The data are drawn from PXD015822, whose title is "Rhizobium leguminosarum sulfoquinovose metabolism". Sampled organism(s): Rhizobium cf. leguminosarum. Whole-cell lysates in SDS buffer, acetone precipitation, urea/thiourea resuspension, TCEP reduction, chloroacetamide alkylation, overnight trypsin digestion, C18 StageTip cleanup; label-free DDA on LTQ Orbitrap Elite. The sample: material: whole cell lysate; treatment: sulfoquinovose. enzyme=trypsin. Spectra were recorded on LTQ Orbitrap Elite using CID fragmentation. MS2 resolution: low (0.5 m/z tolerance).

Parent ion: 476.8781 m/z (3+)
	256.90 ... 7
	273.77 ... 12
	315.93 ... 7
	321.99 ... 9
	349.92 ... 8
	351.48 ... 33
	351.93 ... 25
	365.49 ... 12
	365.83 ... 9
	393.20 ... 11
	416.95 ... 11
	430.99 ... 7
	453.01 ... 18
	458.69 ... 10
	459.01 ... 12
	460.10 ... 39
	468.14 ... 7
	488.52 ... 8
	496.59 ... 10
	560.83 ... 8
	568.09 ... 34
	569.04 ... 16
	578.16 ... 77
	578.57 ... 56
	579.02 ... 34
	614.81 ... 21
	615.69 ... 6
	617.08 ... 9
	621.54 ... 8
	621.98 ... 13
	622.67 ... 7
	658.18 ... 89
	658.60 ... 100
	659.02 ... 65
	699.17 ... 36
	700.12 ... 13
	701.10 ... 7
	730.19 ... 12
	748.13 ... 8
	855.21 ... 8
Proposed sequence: IC(cam)YHGVMDMFR (confident)
Modified residues: carbamidomethylation on C2
Calculated monoisotopic mass: 1427.6148 Da
Measured neutral mass: 1427.612 Da
Stretches of unproven order: F10-R11
Fragment ions:
  658.60 y10²⁺
  578.16 y9²⁺
  699.17 y5
  568.09 y4
  453.01 y3
  569.04 y4 iso1
  700.12 y5 iso1
  365.49 b6²⁺
  730.19 b6
  496.59 y8²⁺
  321.99 y2
  349.92 y5²⁺
  488.52 b8²⁺
  855.21 y7
  430.99 b7²⁺
  315.93 b5²⁺